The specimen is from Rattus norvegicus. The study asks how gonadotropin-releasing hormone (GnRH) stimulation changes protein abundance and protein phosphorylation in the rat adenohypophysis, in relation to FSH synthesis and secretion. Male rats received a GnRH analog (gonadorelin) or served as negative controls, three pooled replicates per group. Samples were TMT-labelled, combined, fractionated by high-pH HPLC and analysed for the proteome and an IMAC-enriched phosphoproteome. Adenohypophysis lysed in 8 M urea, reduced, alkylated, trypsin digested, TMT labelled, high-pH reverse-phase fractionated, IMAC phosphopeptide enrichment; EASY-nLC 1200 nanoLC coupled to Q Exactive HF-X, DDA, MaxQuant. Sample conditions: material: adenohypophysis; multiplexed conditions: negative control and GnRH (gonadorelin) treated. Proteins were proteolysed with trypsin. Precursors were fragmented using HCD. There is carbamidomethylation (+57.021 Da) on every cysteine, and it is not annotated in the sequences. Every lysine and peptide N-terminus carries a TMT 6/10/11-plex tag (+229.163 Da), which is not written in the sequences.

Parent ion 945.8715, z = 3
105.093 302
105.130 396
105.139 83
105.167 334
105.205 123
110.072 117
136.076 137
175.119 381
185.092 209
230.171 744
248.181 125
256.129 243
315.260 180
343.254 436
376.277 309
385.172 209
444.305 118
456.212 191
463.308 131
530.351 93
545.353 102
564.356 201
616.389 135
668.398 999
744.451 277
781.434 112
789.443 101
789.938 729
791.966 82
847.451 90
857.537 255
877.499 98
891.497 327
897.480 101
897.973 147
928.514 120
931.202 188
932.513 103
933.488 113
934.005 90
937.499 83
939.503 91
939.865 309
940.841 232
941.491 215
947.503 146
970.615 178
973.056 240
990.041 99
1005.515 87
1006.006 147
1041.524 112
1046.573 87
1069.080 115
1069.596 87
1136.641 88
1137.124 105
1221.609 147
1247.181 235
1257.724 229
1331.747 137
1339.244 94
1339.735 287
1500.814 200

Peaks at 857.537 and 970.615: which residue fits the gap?
The step is 113.078; leucine or isoleucine (L/I) has residue mass 113.084 and matches it.

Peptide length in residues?
It has 21 residues.

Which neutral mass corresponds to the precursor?
It is 2834.593 Da, since (m/z − 1.00728) × 3 gives that value.

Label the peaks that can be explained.
668.398 y9^2, 230.171 tag ion, 789.938 y11^2, 343.254 b1, 175.119 y1, 891.497 y7, 939.865 p-18^3, 744.451 b5, 857.537 b6, 973.056 b14^2, 1247.181 y20^2, 1257.724 b10, 564.356 y4, 1500.814 b12, 315.260 a1, 970.615 b7, 897.973 y13^2, 136.076 imm(Y), 616.389 b4, 444.305 b2, 933.488 y14^2, 781.434 y11-17^2, 1137.124 y18-18^2, 545.353 b3, 990.041 y15^2, 847.451 y12^2, 1136.641 b17^2, 1046.573 y16^2

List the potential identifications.
ITTAQLLATDQDSKPTELIYR, probability 99%

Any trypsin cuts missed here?
None present.

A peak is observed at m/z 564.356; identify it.
The signal at m/z 564.356 is annotated y4: the last 4 residues (LIYR), charge 1+.

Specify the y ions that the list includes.
y1, y4, y7, y9, y11, y12, y13, y14, y15, y16 and y20.